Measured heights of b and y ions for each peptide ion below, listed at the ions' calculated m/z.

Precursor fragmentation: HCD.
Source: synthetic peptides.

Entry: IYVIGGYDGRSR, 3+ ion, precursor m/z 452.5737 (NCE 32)
175.119 2 y1
238.140 16 y4(2+)
262.151 2 y2
277.155 25 b2
376.223 4 b3
377.186 1 y6(2+)
405.696 4 y7(2+)
434.207 41 y8(2+)
475.274 7 y4
490.749 69 y9(2+)
540.283 100 y10(2+)
621.815 38 y11(2+)
867.407 3 y8

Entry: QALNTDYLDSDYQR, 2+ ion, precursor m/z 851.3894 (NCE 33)
175.119 34 y1
200.103 63 b2
303.178 13 y2
313.187 51 b3
427.230 4 b4
466.241 76 y3
528.278 1 b5
530.241 2 y8(2+)
581.268 14 y4
643.305 3 b6
668.300 100 y5
783.327 84 y6
787.360 2 y13(2+)
806.368 2 b7
896.411 70 y7
1059.474 72 y8
1174.501 49 y9
1275.549 40 y10
1389.592 42 y11
1502.676 24 y12
1573.713 3 y13

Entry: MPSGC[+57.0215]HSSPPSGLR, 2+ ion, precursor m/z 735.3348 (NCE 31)
175.119 18 y1
229.101 5 b2
469.246 7 y9(2+)
529.309 6 y5
549.261 4 y10(2+)
577.772 17 y11(2+)
621.288 36 y12(2+)
626.362 82 y6
669.815 100 y13(2+)
713.394 42 y7
757.276 6 b7
800.426 67 y8
844.308 17 b8
937.485 50 y9
1154.537 14 y11
1241.569 28 y12
1338.622 5 y13

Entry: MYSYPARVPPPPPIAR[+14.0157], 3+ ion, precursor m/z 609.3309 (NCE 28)
189.135 2 y1
284.184 2 y5(2+)
295.111 13 b2
332.711 6 y6(2+)
381.237 7 y7(2+)
382.143 6 b3
429.763 11 y8(2+)
470.309 6 y4
484.737 3 b8(2+)
533.263 8 b9(2+)
567.361 21 y5
581.789 7 b10(2+)
630.316 1 b11(2+)
641.393 48 y12(2+)
664.414 20 y6
722.925 17 y13(2+)
761.467 15 y7
766.441 100 y14(2+)
847.972 24 y15(2+)
858.520 8 y8
869.397 3 b7
957.588 1 y9
968.466 13 b8